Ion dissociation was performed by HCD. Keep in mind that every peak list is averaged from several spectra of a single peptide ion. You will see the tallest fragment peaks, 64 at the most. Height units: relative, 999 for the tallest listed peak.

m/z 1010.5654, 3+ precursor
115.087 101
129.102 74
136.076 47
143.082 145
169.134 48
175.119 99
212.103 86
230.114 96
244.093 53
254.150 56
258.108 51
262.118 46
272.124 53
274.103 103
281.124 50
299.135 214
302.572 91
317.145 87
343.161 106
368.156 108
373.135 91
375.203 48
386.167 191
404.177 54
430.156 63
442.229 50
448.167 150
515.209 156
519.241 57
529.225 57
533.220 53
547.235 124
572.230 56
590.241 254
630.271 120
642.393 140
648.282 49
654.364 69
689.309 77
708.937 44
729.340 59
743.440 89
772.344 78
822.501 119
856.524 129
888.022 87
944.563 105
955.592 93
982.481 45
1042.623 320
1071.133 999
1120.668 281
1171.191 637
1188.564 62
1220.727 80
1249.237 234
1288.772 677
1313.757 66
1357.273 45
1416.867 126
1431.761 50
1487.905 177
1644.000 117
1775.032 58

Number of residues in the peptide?
30 residues.

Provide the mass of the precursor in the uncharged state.
3028.674 Da, from (m/z − 1.00728) × 3.

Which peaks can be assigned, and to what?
{"y1 +R": 175.119, "y6": 642.393, "y7 +T": 743.440, "y8 +L": 856.524, "y9 +V": 955.592, "y12 +PVH": 1288.772, "y13 +K": 1416.867, "y13++": 708.937, "y14 +A": 1487.905, "y16 +GV": 1644.000, "y16++": 822.501, "y17 +M": 1775.032, "y17++": 888.022, "y18++ +L": 944.563, "y20++ +PV": 1042.623, "y21++ +G": 1071.133, "y22++ +V": 1120.668, "y23++ +T": 1171.191, "y24++ +V": 1220.727, "y25++ +G": 1249.237, "y26++ +E": 1313.757, "y27++ +S": 1357.273, "b1 +[Carbamyl]-V": 143.082, "b2 +S": 230.114, "b3 +S": 317.145, "b4 +S": 404.177, "b5 +E": 533.220, "b6 +G": 590.241, "b7 +V": 689.309, "b2-H2O": 212.103, "b3-H2O": 299.135, "b4-H2O": 386.167, "b5-H2O": 515.209, "b6-H2O": 572.230, "b8-H2O": 772.344, "a1": 115.087, "internal VGP": 254.150, "internal SEG": 274.103}

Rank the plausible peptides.
[Carbamyl]-VSSSEGVTVGPVLMGVAKPVHVLTPIASVR
Match probability: 99%

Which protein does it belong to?
NADP-dependent malic enzyme (maeB, P76558), residues 712 to 741.

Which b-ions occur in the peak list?
b1, b2, b3, b4, b5, b6 and b7.

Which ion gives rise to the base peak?
Assignment for m/z 1071.133: y21++, i.e. the last 21 residues (GPVLMGVAKPVHVLTPIASVR), charge 2+.